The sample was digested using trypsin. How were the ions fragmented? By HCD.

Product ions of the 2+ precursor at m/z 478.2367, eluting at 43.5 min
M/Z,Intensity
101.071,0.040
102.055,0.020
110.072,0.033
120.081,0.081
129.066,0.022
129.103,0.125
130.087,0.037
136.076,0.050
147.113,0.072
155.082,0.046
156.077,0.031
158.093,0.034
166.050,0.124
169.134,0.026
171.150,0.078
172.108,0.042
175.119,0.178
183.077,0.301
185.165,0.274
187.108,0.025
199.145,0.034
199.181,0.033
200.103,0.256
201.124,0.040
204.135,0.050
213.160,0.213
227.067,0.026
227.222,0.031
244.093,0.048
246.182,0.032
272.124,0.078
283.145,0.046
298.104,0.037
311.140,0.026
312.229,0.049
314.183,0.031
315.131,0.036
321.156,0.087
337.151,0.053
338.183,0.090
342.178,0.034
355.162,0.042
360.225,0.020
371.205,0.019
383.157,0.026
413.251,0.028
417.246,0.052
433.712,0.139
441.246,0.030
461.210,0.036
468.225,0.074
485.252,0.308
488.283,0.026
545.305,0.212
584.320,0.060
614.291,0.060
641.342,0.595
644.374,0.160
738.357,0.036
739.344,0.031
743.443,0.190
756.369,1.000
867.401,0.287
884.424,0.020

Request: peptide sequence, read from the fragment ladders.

The 2+ precursor ion, m/z 478.2367, has neutral mass 954.459 Da.

Reading from the C-terminal end, the y series starts at water plus a proton (19.018):
y1 175.119: +156.101 = R
y2 338.183: +163.064 = Y
y3 485.252: +147.069 = F
y4 584.320: +99.068 = V
y5 641.342: +57.022 = G
y6 756.369: +115.027 = D
y7 884.424: +128.055 = Q
Last y -> MH+ (whole peptide): 71.04 = A

b series from the N-terminal end, starting value H+ (1.007):
b2 200.103: +199.096 = perhaps A + Q (order unknown)
b3 315.131: +115.028 = D

This spectrum was matched to AQDGVFYR, which has a computed mass of 954.456 Da.

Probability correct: 99%
Fragment assignments:
101.07 → imm Q
120.08 → imm F
136.08 → imm Y
158.09 → y1-NH3
172.11 → a2
175.12 → y1
183.08 → b2-NH3
200.10 → b2
244.09 → internal-QD
272.12 → internal-DGV
283.15 → internal-FY-CO
298.10 → b3-NH3
311.14 → internal-FY
315.13 → b3
321.16 → y2-NH3
338.18 → y2
433.71 → y7-H2O^2
468.23 → y3-NH3
485.25 → y3
584.32 → y4
641.34 → y5
738.36 → y6-H2O
739.34 → y6-NH3
756.37 → y6
867.40 → y7-NH3
884.42 → y7
Probably mixed in: LVVVGAGGVGK, 2+, precursor 478.30. Ions: y1 147.11, y2 204.14, b2 213.16, b3 312.23, y4 360.23, y5 417.25, y6 488.28, y7 545.31, y8 644.37, y9 743.44